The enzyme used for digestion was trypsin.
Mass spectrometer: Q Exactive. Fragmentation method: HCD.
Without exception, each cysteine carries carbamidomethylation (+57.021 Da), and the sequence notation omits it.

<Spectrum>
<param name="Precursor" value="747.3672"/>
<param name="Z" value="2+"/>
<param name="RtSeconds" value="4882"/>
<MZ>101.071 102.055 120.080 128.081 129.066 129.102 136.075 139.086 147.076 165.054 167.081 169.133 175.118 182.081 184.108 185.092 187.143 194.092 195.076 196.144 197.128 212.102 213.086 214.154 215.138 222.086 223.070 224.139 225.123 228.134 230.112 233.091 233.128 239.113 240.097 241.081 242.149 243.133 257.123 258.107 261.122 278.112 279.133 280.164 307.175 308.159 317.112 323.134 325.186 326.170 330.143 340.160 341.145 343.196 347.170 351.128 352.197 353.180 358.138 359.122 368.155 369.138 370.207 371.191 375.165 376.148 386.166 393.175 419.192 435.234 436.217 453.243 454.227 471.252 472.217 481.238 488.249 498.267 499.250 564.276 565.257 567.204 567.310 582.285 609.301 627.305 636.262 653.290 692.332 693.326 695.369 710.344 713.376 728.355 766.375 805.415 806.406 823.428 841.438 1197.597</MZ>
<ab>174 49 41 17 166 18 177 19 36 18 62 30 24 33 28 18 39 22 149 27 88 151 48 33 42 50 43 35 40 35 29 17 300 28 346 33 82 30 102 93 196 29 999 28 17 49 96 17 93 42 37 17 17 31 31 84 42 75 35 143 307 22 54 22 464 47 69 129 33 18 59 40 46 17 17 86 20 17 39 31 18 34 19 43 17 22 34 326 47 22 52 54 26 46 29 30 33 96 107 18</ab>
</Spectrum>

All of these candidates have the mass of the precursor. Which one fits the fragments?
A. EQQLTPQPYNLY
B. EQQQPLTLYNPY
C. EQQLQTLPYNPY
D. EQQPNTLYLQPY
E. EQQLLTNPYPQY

C
Matched ions (b and y): 4 for A, 5 for B, 11 for C, 4 for D and 5 for E.

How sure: 0.99
Peak assignments:
imm Q	101.071
a1	102.055
imm Y	136.075
y1	182.081
int NP-CO	184.108
int TL-CO	187.143
int TL-H2O	197.128
int NP	212.102
int QL-CO	214.154
int TL	215.138
a2	230.112
b2-H2O	240.097
b2-NH3	241.081
int QL	242.149
int QQ	257.123
b2	258.107
y2-H2O	261.122
int YN	278.112
y2	279.133
int LQT-H2O	325.186
int LQT	343.196
b3-H2O	368.155
b3-NH3	369.138
int QQL	370.207
y3-H2O	375.165
y3-NH3	376.148
b3	386.166
y3	393.175
a4	471.252
int PYNP	472.217
b4-H2O	481.238
int LPYN	488.249
int QQLQ	498.267
b4	499.250
b5-H2O	609.301
b5	627.305
y5-NH3	636.262
y5	653.290
b6-H2O	710.344
b6	728.355
y6	766.375
b7-H2O	823.428
b7	841.438